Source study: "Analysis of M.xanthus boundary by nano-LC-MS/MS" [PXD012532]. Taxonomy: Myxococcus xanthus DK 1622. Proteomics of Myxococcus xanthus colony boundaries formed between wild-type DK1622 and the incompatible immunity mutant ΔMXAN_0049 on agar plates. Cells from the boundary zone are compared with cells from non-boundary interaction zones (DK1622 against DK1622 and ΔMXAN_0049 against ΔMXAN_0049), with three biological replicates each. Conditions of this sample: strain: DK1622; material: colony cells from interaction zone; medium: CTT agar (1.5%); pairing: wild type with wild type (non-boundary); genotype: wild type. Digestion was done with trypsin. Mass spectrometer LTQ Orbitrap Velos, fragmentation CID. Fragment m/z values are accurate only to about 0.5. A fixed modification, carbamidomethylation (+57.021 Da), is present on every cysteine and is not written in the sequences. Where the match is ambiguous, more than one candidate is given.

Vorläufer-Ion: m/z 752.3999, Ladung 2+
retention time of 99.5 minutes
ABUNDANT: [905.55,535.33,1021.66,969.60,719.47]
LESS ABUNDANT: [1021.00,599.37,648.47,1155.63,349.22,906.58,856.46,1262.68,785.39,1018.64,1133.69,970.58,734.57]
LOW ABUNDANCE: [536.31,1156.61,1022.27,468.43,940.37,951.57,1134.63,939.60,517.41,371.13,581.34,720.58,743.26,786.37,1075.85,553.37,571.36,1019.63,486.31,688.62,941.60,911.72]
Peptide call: AGIEDIWALWTTK
Confidence: confident
Runners-up: nothing close
Modifications: none | Calculated mass: 1502.7769 Da | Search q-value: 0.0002 | Organism: Myxococcus xanthus
Assignments: 349.22 [y3], 371.13 [b4], 486.31 [b5], 517.41 [y4-H2O], 535.33 [y4], 536.31 [y4 iso1], 571.36 [a6], 581.34 [b6-H2O], 599.37 [b6], 648.47 [y5], 688.62 [y11 2+], 719.47 [y6], 720.58 [y6 iso1], 743.26 [precursor-H2O 2+], 785.39 [b7], 786.37 [b7 iso1], 856.46 [b8], 905.55 [y7], 906.58 [y7 iso1], 951.57 [b9-H2O], 969.60 [b9], 970.58 [b9 iso1], 1018.64 [y8], 1019.63 [y8 iso1], 1133.69 [y9], 1134.63 [y9 iso1], 1155.63 [b10], 1156.61 [b10 iso1], 1262.68 [y10]